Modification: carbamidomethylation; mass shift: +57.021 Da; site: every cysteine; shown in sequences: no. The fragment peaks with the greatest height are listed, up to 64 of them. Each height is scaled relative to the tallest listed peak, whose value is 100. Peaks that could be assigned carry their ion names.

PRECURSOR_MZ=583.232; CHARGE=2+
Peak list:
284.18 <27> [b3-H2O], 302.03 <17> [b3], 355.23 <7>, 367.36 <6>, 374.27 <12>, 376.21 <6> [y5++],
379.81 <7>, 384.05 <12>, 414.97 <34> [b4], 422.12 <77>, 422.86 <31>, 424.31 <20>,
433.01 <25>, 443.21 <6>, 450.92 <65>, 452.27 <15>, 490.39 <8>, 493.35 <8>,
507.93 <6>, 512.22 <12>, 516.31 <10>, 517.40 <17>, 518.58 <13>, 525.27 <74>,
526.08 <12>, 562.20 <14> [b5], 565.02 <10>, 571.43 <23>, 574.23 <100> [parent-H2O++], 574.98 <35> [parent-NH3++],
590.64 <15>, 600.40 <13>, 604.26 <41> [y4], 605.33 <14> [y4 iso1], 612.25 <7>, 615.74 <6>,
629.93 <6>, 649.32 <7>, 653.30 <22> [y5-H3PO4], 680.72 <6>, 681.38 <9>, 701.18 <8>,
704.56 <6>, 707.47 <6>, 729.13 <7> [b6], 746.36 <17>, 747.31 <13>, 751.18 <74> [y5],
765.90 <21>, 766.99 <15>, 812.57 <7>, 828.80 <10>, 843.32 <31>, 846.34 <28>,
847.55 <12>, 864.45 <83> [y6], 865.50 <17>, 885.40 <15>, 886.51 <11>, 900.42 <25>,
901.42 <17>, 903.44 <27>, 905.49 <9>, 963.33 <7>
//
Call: DSVLM[Oxidation]S[Phospho]FDR
Match confidence: 99%
Modified residues: oxidation on M5 and phosphorylation on S6 | Chemical formula: C45H73N12O20PS | Calculated mass: 1164.4522 Da | Bonds covered: 4 of 8 | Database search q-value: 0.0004 | Neutral mass: 1164.449 Da

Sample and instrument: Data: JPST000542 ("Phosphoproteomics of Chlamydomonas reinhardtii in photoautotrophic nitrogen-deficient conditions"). Experimental condition: organism: Chlamydomonas reinhardtii; material: cells; medium: photoautotrophic, nitrogen-deficient, air with 5% CO2. The sample was digested using trypsin. The instrument was LTQ Orbitrap. The fragment scans are low resolution (about ±0.5 m/z).